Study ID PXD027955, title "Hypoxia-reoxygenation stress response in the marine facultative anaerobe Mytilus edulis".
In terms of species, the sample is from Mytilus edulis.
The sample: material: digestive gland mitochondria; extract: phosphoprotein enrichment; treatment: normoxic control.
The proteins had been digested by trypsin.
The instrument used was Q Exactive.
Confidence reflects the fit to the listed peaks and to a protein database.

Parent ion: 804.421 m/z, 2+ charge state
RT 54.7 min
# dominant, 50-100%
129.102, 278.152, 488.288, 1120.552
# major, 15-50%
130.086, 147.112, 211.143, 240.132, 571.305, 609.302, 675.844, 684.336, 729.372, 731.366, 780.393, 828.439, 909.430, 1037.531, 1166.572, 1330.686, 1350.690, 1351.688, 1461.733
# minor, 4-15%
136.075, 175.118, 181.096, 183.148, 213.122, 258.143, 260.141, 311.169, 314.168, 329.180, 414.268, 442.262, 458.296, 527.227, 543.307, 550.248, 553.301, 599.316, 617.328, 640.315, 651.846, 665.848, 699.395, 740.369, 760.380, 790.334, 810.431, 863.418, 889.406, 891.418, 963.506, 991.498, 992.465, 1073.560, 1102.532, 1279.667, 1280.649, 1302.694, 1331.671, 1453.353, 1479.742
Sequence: KEALEKEYEPLMK - 0.99
Calculated mass: 1606.8276 Da
Matched intensity: 83%
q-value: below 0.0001
Source protein: HSP90B (MEDL_30224, A0A8S3SEB5)
Precursor neutral mass: 1606.827 Da
Residues whose order the peaks leave open: none
Fragment ions: 129.102 (y1-H2O), 130.086 (y1-NH3), 136.075 (imm(Y)), 147.112 (y1), 183.148 (internal-PL-CO), 211.143 (internal-PL), 240.132 (b2-H2O), 258.143 (b2), 260.141 (y2-H2O), 278.152 (y2), 311.169 (b3-H2O), 314.168 (internal-EAL), 329.180 (b3), 414.268 (a4), 442.262 (b4), 488.288 (y4), 543.307 (a5), 550.248 (internal-EKEY), 553.301 (b5-H2O), 571.305 (b5), 599.316 (y5-H2O), 609.302 (b10 2+), 617.328 (y5), 665.848 (b11 2+), 675.844 (y11 2+), 699.395 (b6), 731.366 (b12 2+), 740.369 (y12 2+), 780.393 (y6), 810.431 (b7-H2O), 828.439 (b7), 891.418 (y7-H2O), 909.430 (y7), 963.506 (a8), 991.498 (b8), 1037.531 (y8), 1102.532 (b9-H2O), 1120.552 (b9), 1166.572 (y9), 1279.667 (y10), 1302.694 (a11), 1330.686 (b11), 1350.690 (y11), 1351.688 (y11 M+1), 1461.733 (b12), 1479.742 (y12)